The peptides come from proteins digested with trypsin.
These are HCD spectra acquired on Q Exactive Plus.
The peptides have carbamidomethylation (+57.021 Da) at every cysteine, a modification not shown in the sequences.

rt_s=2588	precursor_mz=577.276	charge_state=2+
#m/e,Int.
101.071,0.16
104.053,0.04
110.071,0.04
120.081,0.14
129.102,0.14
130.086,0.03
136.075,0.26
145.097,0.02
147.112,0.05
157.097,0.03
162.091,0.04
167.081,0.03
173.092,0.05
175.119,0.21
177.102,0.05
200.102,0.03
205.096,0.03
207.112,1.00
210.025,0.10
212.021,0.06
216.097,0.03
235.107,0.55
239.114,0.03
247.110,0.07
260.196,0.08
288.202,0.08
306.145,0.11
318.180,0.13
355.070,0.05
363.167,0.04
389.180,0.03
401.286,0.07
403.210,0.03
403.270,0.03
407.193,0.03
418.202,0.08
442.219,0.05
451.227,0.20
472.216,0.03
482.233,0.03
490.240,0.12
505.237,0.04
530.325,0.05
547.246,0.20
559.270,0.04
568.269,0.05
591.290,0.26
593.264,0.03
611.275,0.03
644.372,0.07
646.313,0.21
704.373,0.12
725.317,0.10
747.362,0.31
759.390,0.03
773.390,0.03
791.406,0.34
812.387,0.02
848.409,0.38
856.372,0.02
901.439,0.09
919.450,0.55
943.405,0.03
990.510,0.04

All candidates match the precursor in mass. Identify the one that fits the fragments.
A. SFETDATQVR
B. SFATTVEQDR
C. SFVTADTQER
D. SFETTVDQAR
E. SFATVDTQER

Answer B: SFATTVEQDR.

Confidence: very high
Identified fragments: 175.119 y1 | 418.202 y3 | 547.246 y4 | 646.313 y5 | 747.362 y6 | 848.409 y7 | 919.450 y8 | 235.107 b2 | 306.145 b3 | 407.193 b4 | 901.439 y8-H2O | 389.180 b4-H2O | 207.112 a2 | 568.269 prec-H2O^2 | 145.097 int. AT-CO | 173.092 int. AT | 101.071 imm Q | 120.081 imm F